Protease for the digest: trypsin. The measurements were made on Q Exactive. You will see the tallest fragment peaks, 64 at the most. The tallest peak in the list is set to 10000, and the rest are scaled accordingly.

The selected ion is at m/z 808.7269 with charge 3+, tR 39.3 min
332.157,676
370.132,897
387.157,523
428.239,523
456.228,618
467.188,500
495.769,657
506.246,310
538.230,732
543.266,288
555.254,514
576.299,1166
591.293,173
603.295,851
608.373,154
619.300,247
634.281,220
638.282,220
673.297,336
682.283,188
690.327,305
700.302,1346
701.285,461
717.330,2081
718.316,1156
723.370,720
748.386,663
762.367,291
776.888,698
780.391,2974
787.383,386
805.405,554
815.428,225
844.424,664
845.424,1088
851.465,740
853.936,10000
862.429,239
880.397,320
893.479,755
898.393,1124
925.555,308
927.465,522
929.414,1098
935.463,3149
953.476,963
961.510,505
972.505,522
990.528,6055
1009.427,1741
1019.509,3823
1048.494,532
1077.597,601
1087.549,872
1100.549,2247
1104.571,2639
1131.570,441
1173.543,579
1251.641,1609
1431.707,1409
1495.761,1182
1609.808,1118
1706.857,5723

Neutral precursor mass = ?
It comes to 2423.159 Da, via (m/z − 1.00728) × 3.

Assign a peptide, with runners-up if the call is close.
{"AGSGNPAYPGGPFFNPLGFGKDEK": "secure"}

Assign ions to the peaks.
b5-NH3 at 370.132 | PGGPF internal at 456.228 | b6-NH3 at 467.188 | y9(2+) at 495.769 | b7-NH3 at 538.230 | b7 at 555.254 | y5 at 576.299 | PFFNP internal at 603.295 | a8 at 690.327 | b8-H2O at 700.302 | b8-NH3 at 701.285 | b8 at 718.316 | y6 at 723.370 | y13(2+) at 748.386 | y14(2+) at 776.888 | y7 at 780.391 | y15(2+) at 805.405 | y16-NH3(2+) at 845.424 | y16(2+) at 853.936 | y8 at 893.479 | b11 at 929.414 | y17(2+) at 935.463 | y9 at 990.528 | y19(2+) at 1019.509 | y10-NH3 at 1087.549 | y10 at 1104.571 | b13 at 1173.543 | y11 at 1251.641 | y13 at 1495.761 | y15 at 1609.808 | y16 at 1706.857

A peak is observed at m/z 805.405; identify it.
The peak at m/z 805.405 comes from y15(2+), that is, the last 15 residues (GGPFFNPLGFGKDEK), charge 2+.

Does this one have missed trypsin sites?
The chain stayed uncut after K21, which makes 1.

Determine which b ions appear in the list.
b7, b8, b11 and b13.